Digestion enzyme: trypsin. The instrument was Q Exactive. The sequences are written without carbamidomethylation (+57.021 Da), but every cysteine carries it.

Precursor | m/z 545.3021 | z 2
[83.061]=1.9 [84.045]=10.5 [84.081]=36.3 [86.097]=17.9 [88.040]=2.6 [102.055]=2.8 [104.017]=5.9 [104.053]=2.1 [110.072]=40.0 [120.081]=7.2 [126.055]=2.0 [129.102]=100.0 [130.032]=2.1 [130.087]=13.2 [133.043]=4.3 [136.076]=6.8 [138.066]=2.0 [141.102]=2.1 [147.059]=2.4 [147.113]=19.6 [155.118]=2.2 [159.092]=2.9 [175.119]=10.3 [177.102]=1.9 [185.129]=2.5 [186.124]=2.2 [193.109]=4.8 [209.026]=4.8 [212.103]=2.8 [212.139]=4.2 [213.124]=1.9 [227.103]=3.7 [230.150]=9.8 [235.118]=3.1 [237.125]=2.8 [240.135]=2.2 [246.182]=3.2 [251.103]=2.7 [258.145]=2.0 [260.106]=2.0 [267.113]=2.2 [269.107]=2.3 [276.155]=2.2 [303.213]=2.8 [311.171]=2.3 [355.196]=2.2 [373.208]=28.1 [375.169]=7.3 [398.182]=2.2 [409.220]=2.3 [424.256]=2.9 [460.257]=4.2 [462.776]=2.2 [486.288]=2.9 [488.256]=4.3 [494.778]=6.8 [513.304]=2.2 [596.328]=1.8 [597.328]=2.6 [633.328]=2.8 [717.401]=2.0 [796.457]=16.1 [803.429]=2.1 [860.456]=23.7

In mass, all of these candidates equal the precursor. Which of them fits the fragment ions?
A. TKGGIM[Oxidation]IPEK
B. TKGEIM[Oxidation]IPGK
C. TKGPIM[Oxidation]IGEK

A, TKGGIM[Oxidation]IPEK.

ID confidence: 99%
Matched peaks: y1 +K = 147.113, y2 +E = 276.155, y3 +P = 373.208, y4 +I = 486.288, y5 +M[Oxidation] = 633.328, y7 +GI = 803.429, y8 +G = 860.456, y9²⁺ +K = 494.778, b2 +TK = 230.150, b7 = 717.401, y1-H2O = 129.102, y1-NH3 = 130.087, y2-H2O = 258.145, y3-H2O = 355.196, y8-CH4SO = 796.457, y9-CH4SO²⁺ = 462.776, b2-H2O = 212.139, b2-NH3 = 213.124, parent-CH4SO²⁺ = 513.304, int GGIM[Oxidation] = 375.169, immonium E-H2O = 84.045, immonium K-NH3 = 84.081, immonium L/I = 86.097, immonium E = 102.055, immonium M = 104.053